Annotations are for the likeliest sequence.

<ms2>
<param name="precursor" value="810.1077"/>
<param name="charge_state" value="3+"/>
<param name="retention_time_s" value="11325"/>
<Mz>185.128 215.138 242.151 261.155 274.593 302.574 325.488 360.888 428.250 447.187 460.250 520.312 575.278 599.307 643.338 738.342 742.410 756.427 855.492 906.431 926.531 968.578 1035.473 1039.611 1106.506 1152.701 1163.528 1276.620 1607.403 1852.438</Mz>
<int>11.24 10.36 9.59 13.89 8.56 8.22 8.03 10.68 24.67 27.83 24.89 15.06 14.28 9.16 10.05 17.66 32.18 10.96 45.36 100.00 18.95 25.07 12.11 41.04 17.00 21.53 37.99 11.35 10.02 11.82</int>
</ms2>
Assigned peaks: 185.128 is internal IA; 242.151 is internal AVA; 261.155 is y2; 428.250 is b9²⁺; 447.187 is internal PAYD; 460.250 is y4; 520.312 is b11²⁺; 575.278 is y5; 643.338 is b7; 738.342 is y6; 742.410 is b8; 855.492 is b9; 906.431 is y8; 968.578 is b10; 1035.473 is y9; 1039.611 is b11; 1106.506 is y10; 1152.701 is b12; 1163.528 is y11; 1276.620 is y12
Best candidate: SKGEAVAVIIALIGAEPAYDAQNK
Certainty: 0.99
Modifications: none
Theoretical neutral mass: 2427.3009 Da
Mass error: +0.1 ppm
Bond coverage: 14 of 23
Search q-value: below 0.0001
Species: Chlorobaculum tepidum
Measured neutral mass: 2427.301 Da
Order taken from the database: S1-A7, P17-A18, A21-Q22, N23-K24

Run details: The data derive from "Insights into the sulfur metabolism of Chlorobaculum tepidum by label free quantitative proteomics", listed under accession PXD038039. Source species: Chlorobaculum tepidum TLS. The sample: material: whole cell lysate; time: 20 hours post incubation. Digestion: trypsin. Acquired with HCD fragmentation.